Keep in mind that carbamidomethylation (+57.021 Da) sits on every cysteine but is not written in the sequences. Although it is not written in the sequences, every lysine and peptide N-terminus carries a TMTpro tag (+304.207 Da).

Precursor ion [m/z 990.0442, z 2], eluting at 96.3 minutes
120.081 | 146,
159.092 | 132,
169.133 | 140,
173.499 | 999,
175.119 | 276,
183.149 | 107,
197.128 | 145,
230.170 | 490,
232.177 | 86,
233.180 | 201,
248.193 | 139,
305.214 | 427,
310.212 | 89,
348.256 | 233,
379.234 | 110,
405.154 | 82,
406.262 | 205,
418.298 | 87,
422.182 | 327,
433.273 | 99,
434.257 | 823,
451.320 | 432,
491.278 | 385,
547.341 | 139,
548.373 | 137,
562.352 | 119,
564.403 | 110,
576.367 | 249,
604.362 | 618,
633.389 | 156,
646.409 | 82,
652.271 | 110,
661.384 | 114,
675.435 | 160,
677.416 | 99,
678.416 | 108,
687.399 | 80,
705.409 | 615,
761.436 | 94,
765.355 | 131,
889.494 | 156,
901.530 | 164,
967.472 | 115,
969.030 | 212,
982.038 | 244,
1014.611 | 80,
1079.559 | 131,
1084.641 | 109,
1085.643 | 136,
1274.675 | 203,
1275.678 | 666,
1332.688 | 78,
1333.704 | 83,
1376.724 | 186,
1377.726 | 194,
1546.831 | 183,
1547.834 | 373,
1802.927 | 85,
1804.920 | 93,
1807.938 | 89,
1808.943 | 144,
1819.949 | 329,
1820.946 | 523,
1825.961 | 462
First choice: EGLTPVLSLLTECSR (99%)
Precursor mass error: +0.4 ppm; Cleavages seen: 10 of 14; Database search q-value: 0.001; Protein match: Chaperone Ric-8B (Ric8b, Q80ZG0); Species: Rattus norvegicus; Precursor neutral mass: 1978.074 Da; Order not fixed by the main ion series: P5-V6, S8-L9, T11-E12, C13-S14
What each peak is: y(1) = 175.119, y(3) = 422.182, y(5) = 652.271, y(6) = 765.355, y(11) = 1274.675, b(1) = 434.257, b(2) = 491.278, b(3) = 604.362, b(4) = 705.409, b(6) = 901.530, b(7) = 1014.611, y(3)-NH3 = 405.154, b(4)-H2O = 687.399, a(1) = 406.262, a(3) = 576.367, a(4) = 677.416, internal-PVL = 310.212, whole tag = 305.214

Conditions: Source organism: Rattus norvegicus. Sample details: material: whole brain. Protein digestion was performed with trypsin. The fragmentation method was HCD, and the measurements were made on Orbitrap Fusion.